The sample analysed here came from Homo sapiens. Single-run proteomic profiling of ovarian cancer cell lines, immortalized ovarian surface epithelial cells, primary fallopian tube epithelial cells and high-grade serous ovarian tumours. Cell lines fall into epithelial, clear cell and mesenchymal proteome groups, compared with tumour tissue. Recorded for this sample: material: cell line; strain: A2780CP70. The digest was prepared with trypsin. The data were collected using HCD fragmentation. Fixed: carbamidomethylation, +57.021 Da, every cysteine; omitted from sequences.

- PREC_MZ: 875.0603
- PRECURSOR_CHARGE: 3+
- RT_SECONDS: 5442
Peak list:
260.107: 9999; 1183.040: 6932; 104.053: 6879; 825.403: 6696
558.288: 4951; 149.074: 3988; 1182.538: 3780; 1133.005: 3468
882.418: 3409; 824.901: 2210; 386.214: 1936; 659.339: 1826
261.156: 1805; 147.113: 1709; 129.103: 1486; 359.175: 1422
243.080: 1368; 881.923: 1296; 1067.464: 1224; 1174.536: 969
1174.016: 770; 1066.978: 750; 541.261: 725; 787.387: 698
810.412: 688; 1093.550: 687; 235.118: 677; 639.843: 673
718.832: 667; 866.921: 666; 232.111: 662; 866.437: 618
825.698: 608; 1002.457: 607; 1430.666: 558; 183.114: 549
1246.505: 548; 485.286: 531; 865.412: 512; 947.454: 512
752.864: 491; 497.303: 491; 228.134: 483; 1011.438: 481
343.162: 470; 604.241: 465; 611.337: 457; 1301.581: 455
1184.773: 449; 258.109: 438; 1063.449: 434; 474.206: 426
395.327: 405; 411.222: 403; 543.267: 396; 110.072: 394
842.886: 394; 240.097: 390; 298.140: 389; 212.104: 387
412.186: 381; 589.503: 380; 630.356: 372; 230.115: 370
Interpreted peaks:
y1	147.113
y2	261.156
y5	558.288
y6	659.339
y7	787.387
y11	1301.581
y12	1430.666
y15^2	882.418
y17^2	1011.438
y19^2	1133.005
y20^2	1182.538
b2	260.107
b3	359.175
b4	474.206
y1-H2O	129.103
y5-NH3	541.261
y17-H2O^2	1002.457
y18-NH3^2	1066.978
y20-NH3^2	1174.016
b2-NH3	243.080
a2	232.111
internal QT-H2O	212.104
internal QV	228.134
internal QT	230.115
internal PH	235.118
internal QE-H2O	240.097
internal QE	258.109
internal PAE	298.140
internal QVD	343.162
internal PAEN	412.186
immonium M	104.053
immonium H	110.072
y20^2 isotope	1183.040
Ranking:
1. MQVDQEEPHVEEQ[Deamidated]QQQTPAENK | less likely, 30%
2. MQVDQEEPHVEEQQQ[Deamidated]QTPAENK | less likely, 30%
3. MQVDQEEPHVEEQQ[Deamidated]QQTPAENK | less likely, 30%
The fragments leave the site open.
Taxon: Homo sapiens | Neutral mass: 2622.159 Da